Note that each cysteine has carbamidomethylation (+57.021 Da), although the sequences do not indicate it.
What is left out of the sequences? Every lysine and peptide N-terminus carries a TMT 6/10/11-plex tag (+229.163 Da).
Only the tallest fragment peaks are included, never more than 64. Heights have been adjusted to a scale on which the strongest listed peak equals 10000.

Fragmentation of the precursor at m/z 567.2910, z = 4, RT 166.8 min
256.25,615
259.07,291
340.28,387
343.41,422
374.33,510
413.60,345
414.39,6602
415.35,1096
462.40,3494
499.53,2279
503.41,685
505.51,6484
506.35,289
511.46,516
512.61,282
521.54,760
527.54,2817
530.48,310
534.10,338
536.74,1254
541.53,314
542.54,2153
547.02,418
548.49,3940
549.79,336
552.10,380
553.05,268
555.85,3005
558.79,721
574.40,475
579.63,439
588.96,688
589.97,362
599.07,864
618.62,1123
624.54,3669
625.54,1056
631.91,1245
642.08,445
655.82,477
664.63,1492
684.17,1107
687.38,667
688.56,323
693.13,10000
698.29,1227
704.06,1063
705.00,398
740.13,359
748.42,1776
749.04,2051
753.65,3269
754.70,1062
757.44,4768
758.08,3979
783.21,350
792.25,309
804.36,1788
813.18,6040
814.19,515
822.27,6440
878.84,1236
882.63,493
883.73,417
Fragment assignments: no assignments
Peptide: unidentified

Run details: The sample was obtained from Mus musculus. Experimental condition: strain: Diversity Outbred; material: heart; mixed in run: 10 mice of ages 6, 12 and 18 months, both sexes. The digesting enzyme was trypsin. Run on Orbitrap Fusion, fragmented with CID. MS2 resolution: low (0.5 m/z tolerance).